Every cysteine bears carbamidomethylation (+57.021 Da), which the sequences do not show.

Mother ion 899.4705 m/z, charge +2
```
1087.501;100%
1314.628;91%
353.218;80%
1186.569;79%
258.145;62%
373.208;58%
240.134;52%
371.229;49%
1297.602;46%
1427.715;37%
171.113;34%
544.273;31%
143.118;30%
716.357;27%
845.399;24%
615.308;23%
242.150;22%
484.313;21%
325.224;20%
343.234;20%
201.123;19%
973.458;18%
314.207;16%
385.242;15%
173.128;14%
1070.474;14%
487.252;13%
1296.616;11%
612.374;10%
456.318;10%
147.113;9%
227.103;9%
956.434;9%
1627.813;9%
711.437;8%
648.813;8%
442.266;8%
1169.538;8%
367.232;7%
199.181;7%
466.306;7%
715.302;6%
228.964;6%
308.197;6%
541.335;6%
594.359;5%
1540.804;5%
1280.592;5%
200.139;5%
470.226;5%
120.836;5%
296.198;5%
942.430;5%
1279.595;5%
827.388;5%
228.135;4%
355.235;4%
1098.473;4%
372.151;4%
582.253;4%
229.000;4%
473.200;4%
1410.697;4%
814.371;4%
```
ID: AVSLIQVNQETAGNPEK [0.99]
Modified residues: none | Calculated mass: 1796.9268 Da | Explained intensity: 91% | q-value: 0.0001 | Neutral mass: 1796.926 Da
Peak labels: 147.113 = y1, 373.208 = y3, 487.252 = y4, 544.273 = y5, 615.308 = y6, 716.357 = y7, 845.399 = y8, 973.458 = y9, 1087.501 = y10, 1186.569 = y11, 1314.628 = y12, 1427.715 = y13, 1540.804 = y14, 1627.813 = y15, 171.113 = b2, 258.145 = b3, 371.229 = b4, 484.313 = b5, 612.374 = b6, 711.437 = b7, 470.226 = y4-NH3, 827.388 = y8-H2O, 956.434 = y9-NH3, 1070.474 = y10-NH3, 1169.538 = y11-NH3, 1296.616 = y12-H2O, 1297.602 = y12-NH3, 648.813 = y12-H2O++, 1410.697 = y13-NH3, 240.134 = b3-H2O, 353.218 = b4-H2O, 466.306 = b5-H2O, 594.359 = b6-H2O, 143.118 = a2, 343.234 = a4, 456.318 = a5, 173.128 = internal-SL-CO, 200.139 = internal-QV-CO, 201.123 = internal-SL, 227.103 = internal-PE, 228.135 = internal-QV, 242.150 = internal-IQ, 296.198 = internal-SLI-H2O, 314.207 = internal-SLI, 355.235 = internal-LIQ, 372.151 = internal-NQE, 442.266 = internal-SLIQ, 473.200 = internal-NQET

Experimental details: Sample details: organism: Metallosphaera javensis; material: whole cells; treatment: none (host monoculture). Proteins were digested with trypsin. The fragmentation method was HCD, and the measurements were made on Orbitrap Exploris 480.